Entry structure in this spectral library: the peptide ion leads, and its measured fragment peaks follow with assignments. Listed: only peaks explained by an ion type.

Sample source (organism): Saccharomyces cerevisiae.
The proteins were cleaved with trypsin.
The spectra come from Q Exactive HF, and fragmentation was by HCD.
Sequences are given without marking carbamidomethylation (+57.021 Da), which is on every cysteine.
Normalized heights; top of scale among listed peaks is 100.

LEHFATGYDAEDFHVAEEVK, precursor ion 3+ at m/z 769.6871
102.055 <11%> [imm(E)]; 110.072 <100%> [imm(H)]
120.081 <48%> [imm(F)]; 129.102 <62%> [y1-H2O]
130.087 <31%> [y1-NH3]; 136.076 <63%> [imm(Y)]
147.113 <52%> [y1]; 215.140 <16%> [a2]
229.155 <20%> [y2-NH3]; 243.132 <14%> [b2]
246.181 <36%> [y2]; 357.215 <8%> [y3-H2O]
362.180 <17%> [b3-H2O]; 380.193 <62%> [b3]
406.221 <17%> [y7++]; 479.753 <10%> [y8++]
486.259 <8%> [y4-H2O]; 527.261 <15%> [b4]
575.306 <29%> [y5]; 637.306 <10%> [y11++]
674.373 <28%> [y6]; 688.983 <16%> [y18+++]
804.866 <8%> [y14++]; 811.433 <19%> [y7]
890.912 <9%> [y16++]; 958.506 <9%> [y8]
1034.456 <10%> [b9]; 1073.528 <11%> [y9]
1202.571 <9%> [y10]
How sure: 99%

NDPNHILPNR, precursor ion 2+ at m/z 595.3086
110.072 <85%> [imm(H)]; 158.092 <17%> [y1-NH3]
175.119 <100%> [y1]; 202.082 <15%> [a2]
230.077 <21%> [b2]; 299.133 <9%> [a3]
309.121 <9%> [b3-H2O]; 327.129 <25%> [b3]
349.160 <13%> [internal-PNH]; 375.225 <35%> [y6++]
386.215 <48%> [y3]; 432.249 <12%> [y7++]
472.261 <27%> [y8-NH3++]; 480.773 <50%> [y8++]
499.299 <51%> [y4]; 586.298 <11%> [parent-H2O++]
586.795 <14%> [parent-NH3++]; 612.385 <41%> [y5]
749.443 <26%> [y6]; 863.489 <9%> [y7]
960.539 <15%> [y8]
How sure: 99%

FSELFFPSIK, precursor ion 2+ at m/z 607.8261
102.055 <7%> [imm(E)]; 120.081 <100%> [imm(F)]
129.102 <13%> [y1-H2O]; 130.086 <6%> [y1-NH3]
147.113 <11%> [y1]; 207.113 <16%> [a2]
217.101 <9%> [b2-H2O]; 235.107 <8%> [b2]
260.197 <5%> [y2]; 280.166 <6%> [internal-PSI-H2O]
298.177 <4%> [internal-PSI]; 312.154 <4%> [internal-SEL-H2O]
329.213 <4%> [y3-H2O]; 330.166 <6%> [internal-SEL]
346.141 <13%> [b3-H2O]; 364.153 <6%> [b3]
426.272 <3%> [y4-H2O]; 444.282 <28%> [y4]
459.225 <3%> [b4-H2O]; 591.352 <8%> [y5]
738.421 <8%> [y6]; 851.507 <5%> [y7]
980.549 <4%> [y8]; 1067.572 <3%> [y9]
How sure: 99%

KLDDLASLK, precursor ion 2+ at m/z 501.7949
101.108 <6%> [a1]; 129.102 <100%> [y1-H2O]
130.086 <26%> [y1-NH3]; 147.113 <41%> [y1]
201.123 <8%> [y4-NH3++]; 224.176 <4%> [b2-H2O]
260.197 <13%> [y2]; 284.160 <4%> [b5-H2O++]
347.229 <15%> [y3]; 418.268 <7%> [y4]
493.284 <9%> [parent-NH3++]; 531.349 <9%> [y5]
743.394 <6%> [b7]; 761.406 <23%> [y7]
874.489 <22%> [y8]
How sure: 99%